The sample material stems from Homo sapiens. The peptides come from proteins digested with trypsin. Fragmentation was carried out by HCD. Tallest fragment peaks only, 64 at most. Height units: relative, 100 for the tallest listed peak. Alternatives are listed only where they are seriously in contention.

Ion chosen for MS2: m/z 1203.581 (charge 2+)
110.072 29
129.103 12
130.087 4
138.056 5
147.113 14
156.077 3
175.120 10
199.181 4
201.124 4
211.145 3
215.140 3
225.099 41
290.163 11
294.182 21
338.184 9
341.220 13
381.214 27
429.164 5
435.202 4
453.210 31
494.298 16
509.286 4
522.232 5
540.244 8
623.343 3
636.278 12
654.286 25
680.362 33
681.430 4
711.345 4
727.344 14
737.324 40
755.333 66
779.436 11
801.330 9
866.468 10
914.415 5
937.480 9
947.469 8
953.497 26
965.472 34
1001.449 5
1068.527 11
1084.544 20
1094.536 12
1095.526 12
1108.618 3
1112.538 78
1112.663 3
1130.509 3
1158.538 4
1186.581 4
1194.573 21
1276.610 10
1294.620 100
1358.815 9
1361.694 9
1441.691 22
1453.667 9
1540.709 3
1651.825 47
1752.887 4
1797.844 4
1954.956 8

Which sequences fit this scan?
HSLDSNTPLFPEDSSVGELSFK
Estimated confidence: almost certain

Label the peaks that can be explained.
110.072 -> H immonium; 129.103 -> y1-H2O+; 130.087 -> y1-NH3+; 147.113 -> y1+; 201.124 -> int. SL; 211.145 -> int. PL; 225.099 -> b2+; 294.182 -> y2+; 338.184 -> b3+; 381.214 -> y3+; 429.164 -> int. PEDS; 435.202 -> b4-H2O+; 453.210 -> b4+; 494.298 -> y4+; 522.232 -> b5-H2O+; 540.244 -> b5+; 623.343 -> y5+; 636.278 -> b6-H2O+; 654.286 -> b6+; 680.362 -> y6+; 727.344 -> b13++; 737.324 -> b7-H2O+; 755.333 -> b7+; 779.436 -> y7+; 866.468 -> y8+; 937.480 -> a9+; 947.469 -> b9-H2O+; 953.497 -> y9+; 965.472 -> b9+; 1068.527 -> y10+; 1084.544 -> a10+; 1094.536 -> b10-H2O+; 1095.526 -> b10-NH3+; 1112.538 -> b10+; 1194.573 -> precursor-H2O++; 1276.610 -> y12-H2O+; 1294.620 -> y12+; 1441.691 -> y13+; 1453.667 -> b13+; 1540.709 -> b14+; 1651.825 -> y15+; 1752.887 -> y16+

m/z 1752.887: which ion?
m/z 1752.887 is assigned as y16+, that is, the last 16 residues (TPLFPEDSSVGELSFK), charge 1+.